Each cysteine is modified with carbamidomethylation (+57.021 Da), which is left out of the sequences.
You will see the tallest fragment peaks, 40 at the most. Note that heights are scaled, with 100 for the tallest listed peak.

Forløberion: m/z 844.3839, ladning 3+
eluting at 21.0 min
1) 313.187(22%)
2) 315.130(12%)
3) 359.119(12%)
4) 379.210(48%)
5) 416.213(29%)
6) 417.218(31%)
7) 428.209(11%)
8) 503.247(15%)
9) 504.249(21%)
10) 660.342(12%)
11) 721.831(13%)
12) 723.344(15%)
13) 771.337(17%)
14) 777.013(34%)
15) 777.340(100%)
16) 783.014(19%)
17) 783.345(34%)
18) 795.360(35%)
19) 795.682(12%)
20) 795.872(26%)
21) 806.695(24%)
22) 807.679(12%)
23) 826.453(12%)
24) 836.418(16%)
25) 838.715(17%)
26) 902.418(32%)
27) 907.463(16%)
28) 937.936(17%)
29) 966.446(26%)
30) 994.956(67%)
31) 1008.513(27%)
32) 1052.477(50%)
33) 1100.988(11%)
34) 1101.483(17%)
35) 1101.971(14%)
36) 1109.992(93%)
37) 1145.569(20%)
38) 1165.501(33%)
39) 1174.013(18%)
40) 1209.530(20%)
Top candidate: IAQDDGGADVFCHHTAIQTDGFR
How sure: firm
Mods: only the fixed ones
Formula: C107H159N33O37S
Precursor error: +0.1 ppm
Intensity explained: 68%
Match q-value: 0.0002
Taxon: Myxococcus xanthus
Termini: one end was not made by the enzyme
Marked peaks: b3 (313.187), AQD internal (315.130), QDD internal (359.119), y3 (379.210), b4 (428.209), y12^2 (721.831), y6 (723.344), y21^3 (783.014), y21^3 iso1 (783.345), y13^2 (795.360), y22^3 (806.695), y7 (836.418), precursor-NH3^3 (838.715), y15^2 (902.418), y8 (907.463), y16^2 (937.936), y17^2 (966.446), y18^2 (994.956), y9 (1008.513), y19^2 (1052.477), y20-H2O^2 (1100.988), y20-H2O^2 iso1 (1101.483), y20^2 (1109.992), y10 (1145.569), y21-NH3^2 (1165.501), y21^2 (1174.013), y22^2 (1209.530)

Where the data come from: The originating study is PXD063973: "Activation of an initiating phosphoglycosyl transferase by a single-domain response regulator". Origin (species): Myxococcus xanthus DK 1622. The sample: strain: DK1622 background; material: cells. Cleaved with trypsin. The peptide ions were fragmented by HCD; the mass spectrometer was Orbitrap Exploris 480.